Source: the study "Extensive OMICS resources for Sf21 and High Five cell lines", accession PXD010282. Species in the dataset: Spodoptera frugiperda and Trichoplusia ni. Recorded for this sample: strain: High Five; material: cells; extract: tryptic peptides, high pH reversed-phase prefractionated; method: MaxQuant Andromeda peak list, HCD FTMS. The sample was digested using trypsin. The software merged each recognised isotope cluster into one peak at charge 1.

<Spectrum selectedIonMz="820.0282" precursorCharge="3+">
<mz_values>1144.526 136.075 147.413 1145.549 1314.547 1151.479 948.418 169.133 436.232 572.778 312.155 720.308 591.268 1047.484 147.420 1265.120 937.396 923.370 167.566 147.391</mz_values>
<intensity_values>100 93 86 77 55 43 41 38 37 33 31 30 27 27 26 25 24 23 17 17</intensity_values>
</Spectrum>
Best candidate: ALHNPC[Carbamidomethyl]EDVDYPVDIEAEDEK
Confidence: good, 90%
Modified residues: carbamidomethylation on C6; Chemical formula: C104H156N26O41S; Monoisotopic mass: 2457.0642 Da; Intensity explained: 64%; Protein: Coiled-coil domain-containing protein 137 isoform X1 (LOC113494874, A0A7E5VLJ1); Location: 111-131; Taxon: Trichoplusia ni; Order taken from the database: A1-N4, P5-D8, V9-D10, D14-I15, A17-K21
Assignments:
136.075,imm(Y)
312.155,int. PVD
436.232,b(4)+
572.778,y(10)++
591.268,y(5)+
720.308,y(6)+
937.396,b(8)+
948.418,y(8)+
1047.484,y(9)+
1144.526,y(10)+
1151.479,b(10)+
1314.547,b(11)+